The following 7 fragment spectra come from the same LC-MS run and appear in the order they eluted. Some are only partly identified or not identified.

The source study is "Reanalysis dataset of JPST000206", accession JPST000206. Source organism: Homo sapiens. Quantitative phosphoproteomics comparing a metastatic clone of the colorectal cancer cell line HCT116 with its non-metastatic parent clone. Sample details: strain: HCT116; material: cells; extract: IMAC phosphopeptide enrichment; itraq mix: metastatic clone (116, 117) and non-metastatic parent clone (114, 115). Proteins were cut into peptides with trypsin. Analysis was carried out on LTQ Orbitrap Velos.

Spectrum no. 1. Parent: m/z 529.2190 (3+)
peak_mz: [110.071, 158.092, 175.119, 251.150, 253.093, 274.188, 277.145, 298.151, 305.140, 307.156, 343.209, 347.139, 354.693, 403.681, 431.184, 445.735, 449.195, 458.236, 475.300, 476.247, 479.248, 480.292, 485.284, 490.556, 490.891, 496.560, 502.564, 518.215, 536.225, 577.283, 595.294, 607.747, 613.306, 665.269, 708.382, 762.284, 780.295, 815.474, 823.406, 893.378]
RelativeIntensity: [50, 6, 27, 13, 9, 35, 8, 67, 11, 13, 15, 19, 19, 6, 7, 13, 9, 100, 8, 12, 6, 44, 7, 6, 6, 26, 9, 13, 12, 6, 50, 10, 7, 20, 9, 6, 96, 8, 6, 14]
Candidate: [iTRAQ4plex]-C[Carbamidomethyl]GSSEDLHDS[Phospho]VR
Chance of being right: 99%
Competing matches: none close
Modified residues: an iTRAQ 4-plex tag on the N-terminus, carbamidomethylation on C1 and phosphorylation on S10
Precursor mass error: -0.6 ppm
Share of listed intensity explained: 82%
Backbone bonds with an ion: 8 of 11
Protein match: Hepatoma-derived growth factor-related protein 2 (HDGFL2, Q7Z4V5)
Protein positions: 631-642
Organism: Homo sapiens
Precursor neutral mass: 1584.635 Da
Interpreted peaks:
- immonium H, 110.071
- y1-NH3, 158.092
- y1, 175.119
- internal LH, 251.150
- internal HD, 253.093
- y2, 274.188
- a1, 277.145
- y5-H3PO4^2+, 298.151
- b1, 305.140
- y3-H3PO4, 343.209
- y5^2+, 347.139
- y6-H3PO4^2+, 354.693
- y6^2+, 403.681
- b3-H2O, 431.184
- b3, 449.195
- y4-H3PO4, 458.236
- prec-H3PO4^3+, 496.560
- b4-H2O, 518.215
- b4, 536.225
- y5-H3PO4, 595.294
- b10-H3PO4^2+, 607.747
- b5, 665.269
- y6-H3PO4, 708.382
- b6-H2O, 762.284
- b6, 780.295
- y7-H3PO4, 823.406
- b7, 893.378

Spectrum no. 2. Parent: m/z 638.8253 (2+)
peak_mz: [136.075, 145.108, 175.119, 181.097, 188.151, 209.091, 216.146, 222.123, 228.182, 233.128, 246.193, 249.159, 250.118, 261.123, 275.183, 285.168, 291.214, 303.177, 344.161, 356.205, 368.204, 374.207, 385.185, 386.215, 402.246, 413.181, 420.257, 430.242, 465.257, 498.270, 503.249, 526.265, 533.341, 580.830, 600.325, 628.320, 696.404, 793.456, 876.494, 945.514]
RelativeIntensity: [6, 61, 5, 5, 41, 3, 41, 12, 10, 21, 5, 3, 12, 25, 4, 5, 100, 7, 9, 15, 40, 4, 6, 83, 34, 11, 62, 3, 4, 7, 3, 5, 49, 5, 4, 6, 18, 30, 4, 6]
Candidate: [iTRAQ4plex]-AST[Phospho]PYIEK[iTRAQ4plex]
Chance of being right: 99%
Competing matches: none close
Modified residues: an iTRAQ 4-plex tag on the N-terminus, phosphorylation on T3 and an iTRAQ 4-plex tag on K8
Precursor mass error: +0.4 ppm
Share of listed intensity explained: 77%
Backbone bonds with an ion: 7 of 7
Protein match: FAST kinase domain-containing protein 4 (TBRG4, Q969Z0)
Protein positions: 63-70
Organism: Homo sapiens
Precursor neutral mass: 1275.636 Da
Interpreted peaks:
- immonium Y, 136.075
- whole tag, 145.108
- a1, 188.151
- b1, 216.146
- internal PY-CO, 233.128
- internal PY, 261.123
- a2, 275.183
- b2-H2O, 285.168
- y1, 291.214
- b2, 303.177
- internal PYI, 374.207
- b3-H3PO4, 386.215
- y2-H2O, 402.246
- y2, 420.257
- internal PYIE, 503.249
- y3, 533.341
- y4, 696.404
- y5, 793.456
- y6-H3PO4, 876.494

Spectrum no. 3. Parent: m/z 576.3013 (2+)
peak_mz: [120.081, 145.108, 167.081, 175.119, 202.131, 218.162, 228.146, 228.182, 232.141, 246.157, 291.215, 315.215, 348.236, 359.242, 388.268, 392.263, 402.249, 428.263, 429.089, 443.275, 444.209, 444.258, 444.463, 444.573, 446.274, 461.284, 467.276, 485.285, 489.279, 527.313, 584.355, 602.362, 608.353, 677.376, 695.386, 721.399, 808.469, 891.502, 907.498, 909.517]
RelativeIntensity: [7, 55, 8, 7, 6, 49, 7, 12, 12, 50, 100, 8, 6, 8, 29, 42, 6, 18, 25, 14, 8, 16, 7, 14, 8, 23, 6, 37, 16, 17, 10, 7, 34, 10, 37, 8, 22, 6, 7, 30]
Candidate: [iTRAQ4plex]-TLSFS[Phospho]TK[iTRAQ4plex]
Chance of being right: 95%
Competing matches: none close
Modified residues: an iTRAQ 4-plex tag on the N-terminus, phosphorylation on S5 and an iTRAQ 4-plex tag on K7
Precursor mass error: +0.1 ppm
Share of listed intensity explained: 59%
Backbone bonds with an ion: 5 of 6
Protein match: Kinesin-like protein KIF26B (KIF26B, Q2KJY2)
Protein positions: 1755-1761
Organism: Homo sapiens
Precursor neutral mass: 1150.588 Da
Interpreted peaks:
- immonium F, 120.081
- whole tag, 145.108
- a1, 218.162
- b1, 246.157
- y1, 291.215
- b2, 359.242
- y2, 392.263
- b3-H2O, 428.263
- b3, 446.274
- y3-H3PO4, 461.284
- prec-H3PO4^2+, 527.313
- y4-H3PO4, 608.353
- y5-H3PO4, 695.386
- y6-H3PO4, 808.469

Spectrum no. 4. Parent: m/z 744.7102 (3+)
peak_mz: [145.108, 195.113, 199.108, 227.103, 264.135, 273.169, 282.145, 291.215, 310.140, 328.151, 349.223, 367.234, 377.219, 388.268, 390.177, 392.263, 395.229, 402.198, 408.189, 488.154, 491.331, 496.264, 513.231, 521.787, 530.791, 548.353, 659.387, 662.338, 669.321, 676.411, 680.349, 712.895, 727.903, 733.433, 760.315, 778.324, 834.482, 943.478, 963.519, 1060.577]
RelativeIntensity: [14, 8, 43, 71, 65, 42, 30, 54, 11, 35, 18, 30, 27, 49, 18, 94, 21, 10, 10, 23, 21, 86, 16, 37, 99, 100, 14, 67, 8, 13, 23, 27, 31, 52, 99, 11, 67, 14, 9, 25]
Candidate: [iTRAQ4plex]-QPGS[Phospho]PSPPSIPETGQGVTK[iTRAQ4plex]
Chance of being right: 98%
Competing matches: none close
Modified residues: an iTRAQ 4-plex tag on the N-terminus, phosphorylation on S4 and an iTRAQ 4-plex tag on K19
Precursor mass error: +0.4 ppm
Share of listed intensity explained: 80%
Backbone bonds with an ion: 11 of 18
Protein match: Zinc finger protein 385A (ZNF385A, Q96PM9)
Protein positions: 157-175
Organism: Homo sapiens
Precursor neutral mass: 2231.109 Da
Interpreted peaks:
- whole tag, 145.108
- internal PP, 195.113
- internal PE-CO, 199.108
- internal PE, 227.103
- internal PSP-H2O, 264.135
- b1, 273.169
- internal PSP, 282.145
- y1, 291.215
- internal PET-H2O, 310.140
- internal PET, 328.151
- y2, 392.263
- internal PPSI, 395.229
- y3, 491.331
- b4-H3PO4, 496.264
- internal PETGQ, 513.231
- y9-H2O^2+, 521.787
- y9^2+, 530.791
- y4, 548.353
- y5-NH3, 659.387
- y5, 676.411
- b6-H3PO4, 680.349
- y13^2+, 727.903
- y6, 733.433
- b6-H2O, 760.315
- b6, 778.324
- y7, 834.482
- y8, 963.519
- y9, 1060.577

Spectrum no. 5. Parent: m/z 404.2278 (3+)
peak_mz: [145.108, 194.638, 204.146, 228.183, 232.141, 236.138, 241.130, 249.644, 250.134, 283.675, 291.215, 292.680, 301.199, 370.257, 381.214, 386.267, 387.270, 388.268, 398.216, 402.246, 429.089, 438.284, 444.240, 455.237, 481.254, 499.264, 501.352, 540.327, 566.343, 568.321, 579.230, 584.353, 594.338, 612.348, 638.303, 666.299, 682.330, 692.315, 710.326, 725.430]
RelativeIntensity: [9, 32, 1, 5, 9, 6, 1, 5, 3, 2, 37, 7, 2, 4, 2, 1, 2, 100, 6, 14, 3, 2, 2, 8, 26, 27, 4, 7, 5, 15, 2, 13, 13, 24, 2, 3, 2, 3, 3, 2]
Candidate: [iTRAQ4plex]-SPS[Phospho]TLLPK[iTRAQ4plex]
Chance of being right: 85%
Competing matches: [iTRAQ4plex]-SPST[Phospho]LLPK[iTRAQ4plex], 5%; [iTRAQ4plex]-S[Phospho]PSTLLPK[iTRAQ4plex], 5%
Modified residues: an iTRAQ 4-plex tag on the N-terminus, phosphorylation on S3 and an iTRAQ 4-plex tag on K8
Precursor mass error: +0.2 ppm
Share of listed intensity explained: 64%
Backbone bonds with an ion: 4 of 7
Protein match: Microtubule-associated protein 4 (MAP4, P27816)
Protein positions: 825-832
Organism: Homo sapiens
Precursor neutral mass: 1209.662 Da
Interpreted peaks (first sequence):
- whole tag, 145.108
- y2^2+, 194.638
- a1, 204.146
- b1, 232.141
- y1, 291.215
- a2, 301.199
- y2-H2O, 370.257
- y2, 388.268
- b3-H3PO4, 398.216
- b4-H3PO4, 499.264
- y3, 501.352
- b4-H2O, 579.230
- b5-H3PO4, 612.348
- a5, 682.330
- b5-H2O, 692.315
- b5, 710.326
- b6-H3PO4, 725.430

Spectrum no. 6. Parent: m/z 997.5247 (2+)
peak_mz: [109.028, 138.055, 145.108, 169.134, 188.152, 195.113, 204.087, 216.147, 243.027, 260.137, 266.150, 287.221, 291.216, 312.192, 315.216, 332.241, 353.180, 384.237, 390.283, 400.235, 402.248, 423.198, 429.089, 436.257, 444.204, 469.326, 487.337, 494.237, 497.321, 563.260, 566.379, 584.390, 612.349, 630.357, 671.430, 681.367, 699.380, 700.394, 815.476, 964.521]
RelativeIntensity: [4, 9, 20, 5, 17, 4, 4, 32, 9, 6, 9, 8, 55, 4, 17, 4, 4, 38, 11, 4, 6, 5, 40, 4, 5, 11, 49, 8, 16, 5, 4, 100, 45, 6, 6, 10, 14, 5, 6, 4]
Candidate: [iTRAQ4plex]-AVSLDS[Phospho]PVSVGSSPPVK[iTRAQ4plex]
Chance of being right: 55%
Competing matches: [iTRAQ4plex]-AVS[Phospho]LDSPVSVGSSPPVK[iTRAQ4plex], 40%
Protein match: Nuclear receptor coactivator 3 (NCOA3, Q9Y6Q9)
Protein positions: 855-871
Organism: Homo sapiens
Precursor neutral mass: 1993.035 Da
Interpreted peaks (first sequence):
- whole tag, 145.108
- a1, 188.152
- internal PP, 195.113
- b1, 216.147
- a2, 287.221
- y1, 291.216
- b2, 315.216
- b3-H2O, 384.237
- y2, 390.283
- b3, 402.248
- y3-H2O, 469.326
- y3, 487.337
- b4-H2O, 497.321
- y4-H2O, 566.379
- y4, 584.390
- b5-H2O, 612.349
- b5, 630.357
- b6-H3PO4, 699.380
- y7, 815.476

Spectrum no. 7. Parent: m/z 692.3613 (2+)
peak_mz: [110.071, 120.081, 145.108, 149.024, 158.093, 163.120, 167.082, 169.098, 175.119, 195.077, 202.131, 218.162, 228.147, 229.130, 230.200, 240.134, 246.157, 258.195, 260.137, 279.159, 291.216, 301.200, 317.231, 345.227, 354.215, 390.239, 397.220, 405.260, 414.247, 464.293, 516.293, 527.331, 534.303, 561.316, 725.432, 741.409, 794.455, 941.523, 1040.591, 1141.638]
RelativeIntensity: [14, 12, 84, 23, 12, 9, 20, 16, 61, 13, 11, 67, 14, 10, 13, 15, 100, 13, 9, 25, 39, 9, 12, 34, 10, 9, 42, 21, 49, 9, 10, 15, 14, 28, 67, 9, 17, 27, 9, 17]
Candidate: [iTRAQ4plex]-TVFS[Phospho]PTLPAAR
Chance of being right: 99%
Competing matches: none close
Modified residues: an iTRAQ 4-plex tag on the N-terminus and phosphorylation on S4
Precursor mass error: -0.0 ppm
Share of listed intensity explained: 71%
Backbone bonds with an ion: 6 of 10
Protein match: Zinc finger CCCH-type antiviral protein 1 (ZC3HAV1, Q7Z2W4)
Protein positions: 375-385
Organism: Homo sapiens
Precursor neutral mass: 1382.708 Da
Interpreted peaks:
- immonium F, 120.081
- whole tag, 145.108
- y1-NH3, 158.093
- internal PA, 169.098
- y1, 175.119
- a1, 218.162
- y2-H2O, 228.147
- y2-NH3, 229.130
- internal PAA, 240.134
- b1, 246.157
- a2, 317.231
- b2, 345.227
- y7-H2O^2+, 354.215
- y4-NH3, 397.220
- y4, 414.247
- y5, 527.331
- b4-H3PO4, 561.316
- y7, 725.432
- y8-H3PO4, 794.455
- y9-H3PO4, 941.523
- b9-H3PO4, 1040.591